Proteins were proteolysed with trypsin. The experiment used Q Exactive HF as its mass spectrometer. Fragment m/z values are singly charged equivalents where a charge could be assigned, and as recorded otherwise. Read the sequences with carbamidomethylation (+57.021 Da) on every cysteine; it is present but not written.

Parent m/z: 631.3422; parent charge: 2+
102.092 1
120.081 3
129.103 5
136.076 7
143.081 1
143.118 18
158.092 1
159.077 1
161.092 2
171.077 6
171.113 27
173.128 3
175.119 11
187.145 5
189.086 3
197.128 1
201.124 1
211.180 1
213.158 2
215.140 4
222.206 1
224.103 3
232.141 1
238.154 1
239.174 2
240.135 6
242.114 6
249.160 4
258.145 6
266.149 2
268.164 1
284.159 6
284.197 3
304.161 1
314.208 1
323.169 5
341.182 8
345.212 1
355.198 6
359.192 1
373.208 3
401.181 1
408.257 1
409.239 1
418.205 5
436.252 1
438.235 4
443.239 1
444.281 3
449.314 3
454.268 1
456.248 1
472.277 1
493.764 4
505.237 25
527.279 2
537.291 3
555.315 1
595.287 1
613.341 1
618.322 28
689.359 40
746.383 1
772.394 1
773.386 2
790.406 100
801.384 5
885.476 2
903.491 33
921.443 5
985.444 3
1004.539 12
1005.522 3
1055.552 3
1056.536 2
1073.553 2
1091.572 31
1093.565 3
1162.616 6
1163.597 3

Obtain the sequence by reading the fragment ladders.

The precursor, m/z 631.3422 with charge state 2+, has neutral mass 1260.670 Da.

y ladder from the C-terminus, baseline water + proton = 19.018:
y1 175.119: +156.101 = R
y2 304.161: +129.042 = E
y3 418.205: +114.044 = N
y4 505.237: +87.032 = S
y5 618.322: +113.085 = L/I
y6 689.359: +71.037 = A
y7 790.406: +101.047 = T
y8 903.491: +113.085 = L/I
y9 1004.539: +101.048 = T
y10 1091.572: +87.033 = S
y11 1162.616: +71.044 = A
Gap from the last y ion to MH+: 99.06 = V

Starting from a proton (1.007), the b series reads from the N-terminus:
b2 171.113: +170.106 = perhaps A + V, or G + L/I (order unknown)
b3 258.145: +87.032 = S
b4 359.192: +101.047 = T
b5 472.277: +113.085 = L/I

With a calculated mass of 1260.667 Da, VASTLTALSNER is the matched peptide. Caveat: nothing in these steps tells L from I.

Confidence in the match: 99%
Peak identities:
* 175.119 = y1
* 304.161 = y2
* 418.205 = y3
* 505.237 = y4
* 618.322 = y5
* 689.359 = y6
* 790.406 = y7
* 903.491 = y8
* 1004.539 = y9
* 1091.572 = y10
* 1162.616 = y11
* 171.113 = b2
* 258.145 = b3
* 359.192 = b4
* 472.277 = b5
* 158.092 = y1-NH3
* 401.181 = y3-NH3
* 772.394 = y7-H2O
* 773.386 = y7-NH3
* 885.476 = y8-H2O
* 493.764 = y9-H2O(2+)
* 1073.553 = y10-H2O
* 240.135 = b3-H2O
* 341.182 = b4-H2O
* 454.268 = b5-H2O
* 555.315 = b6-H2O
* 143.118 = a2
* 444.281 = a5
* 159.077 = int. AS
* 161.092 = int. ST-CO
* 171.077 = int. ST-H2O
* 173.128 = int. LS-CO
* 187.145 = int. TL-CO
* 189.086 = int. ST
* 197.128 = int. TL-H2O
* 201.124 = int. LS
* 215.140 = int. TL
* 373.208 = int. ASTL